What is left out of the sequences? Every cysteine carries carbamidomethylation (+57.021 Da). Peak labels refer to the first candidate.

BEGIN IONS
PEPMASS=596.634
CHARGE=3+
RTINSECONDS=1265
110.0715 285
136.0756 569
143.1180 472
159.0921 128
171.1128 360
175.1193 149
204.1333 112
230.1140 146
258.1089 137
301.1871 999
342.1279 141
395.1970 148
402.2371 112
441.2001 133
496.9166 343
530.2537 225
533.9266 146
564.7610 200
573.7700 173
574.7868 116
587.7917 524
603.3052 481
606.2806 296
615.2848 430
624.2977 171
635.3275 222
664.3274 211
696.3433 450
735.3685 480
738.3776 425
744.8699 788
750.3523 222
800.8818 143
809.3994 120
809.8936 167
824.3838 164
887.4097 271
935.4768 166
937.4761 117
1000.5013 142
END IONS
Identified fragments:
mz,ion
175.1193,y1+ +R
530.2537,y4+ +PEE
574.7868,y9++
603.3052,y10++ +G
696.3433,y11++ +W
744.8699,y12++ +P
496.9166,y12+++
809.3994,y13++ +E
171.1128,b2+ +AV
800.8818,y13-NH3++
143.1180,a2+
110.0715,Imm-H
159.0921,Imm-W
809.8936,y13++ isotope
Candidate sequences: {"AVEPWGPDLHRPEER": "99%"}
Mods: none; Molecular formula: C79H118N24O24; Bonds covered: 7 of 14; Protein match: Zinc finger protein 48 (ZNF48, Q96MX3); Position in protein: 4-18; Organism: Homo sapiens; Neutral mass: 1786.880 Da; Residues the ladder does not order: A1-V2, P7-R11, P12-E14

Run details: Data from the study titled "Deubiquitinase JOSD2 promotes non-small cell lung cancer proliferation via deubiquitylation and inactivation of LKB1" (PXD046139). Sample from Homo sapiens. The study asks how the deubiquitinase JOSD2 promotes non-small cell lung cancer growth, and it identifies LKB1 as a substrate whose kinase activity JOSD2 suppresses. The sample: material: cell lysate affinity pull-down. The proteins underwent trypsin digestion. Setup: Q Exactive Plus, HCD.